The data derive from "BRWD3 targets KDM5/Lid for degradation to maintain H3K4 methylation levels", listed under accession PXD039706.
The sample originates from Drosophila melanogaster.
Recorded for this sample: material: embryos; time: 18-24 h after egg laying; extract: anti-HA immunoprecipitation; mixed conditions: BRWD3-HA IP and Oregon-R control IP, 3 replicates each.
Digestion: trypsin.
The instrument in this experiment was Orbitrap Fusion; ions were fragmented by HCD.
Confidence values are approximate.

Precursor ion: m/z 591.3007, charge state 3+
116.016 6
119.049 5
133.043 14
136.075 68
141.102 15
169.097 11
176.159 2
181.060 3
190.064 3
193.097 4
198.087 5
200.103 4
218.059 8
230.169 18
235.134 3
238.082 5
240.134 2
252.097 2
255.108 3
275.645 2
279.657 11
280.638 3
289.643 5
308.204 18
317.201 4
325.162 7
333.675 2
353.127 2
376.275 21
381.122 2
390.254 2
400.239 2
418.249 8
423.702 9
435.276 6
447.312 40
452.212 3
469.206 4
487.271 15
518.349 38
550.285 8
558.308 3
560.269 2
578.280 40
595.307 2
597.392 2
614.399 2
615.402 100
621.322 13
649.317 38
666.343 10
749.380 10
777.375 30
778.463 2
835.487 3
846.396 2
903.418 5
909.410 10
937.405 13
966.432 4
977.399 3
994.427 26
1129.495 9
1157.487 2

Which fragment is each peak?
y1+ 376.28, y2+ 447.31, y3+ 518.35, y4+ 615.40, y4++ 308.20, y5+ 778.46, y6+ 835.49, b1+ 317.20, b2+ 418.25, b3+ 578.28, b4+ 649.32, b5+ 777.38, b6+ 937.41, b7+ 994.43, b8+ 1157.49, y4-H2O+ 597.39, b2-H2O+ 400.24, b3-H2O+ 560.27, b7-NH3+ 977.40, a2+ 390.25, a3+ 550.29, a4+ 621.32, a5+ 749.38, a6+ 909.41, a7+ 966.43, a8+ 1129.50, PA-CO internal 141.10, PA internal 169.10, C[Carbamidomethyl]G-CO internal 190.06, AQ internal 200.10, C[Carbamidomethyl]G internal 218.06, PAA internal 240.13, C[Carbamidomethyl]GY internal 381.12, immonium C(cam) 133.04, immonium Y 136.08, cleaved tag 230.17

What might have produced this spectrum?
[TMT6plex]-STC[Carbamidomethyl]AQC[Carbamidomethyl]GYPAAK[TMT6plex]
Conf.: 0.99

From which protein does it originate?
Large ribosomal subunit protein eL37A (RpL37-1, Q9VXX8), residues 32 to 43.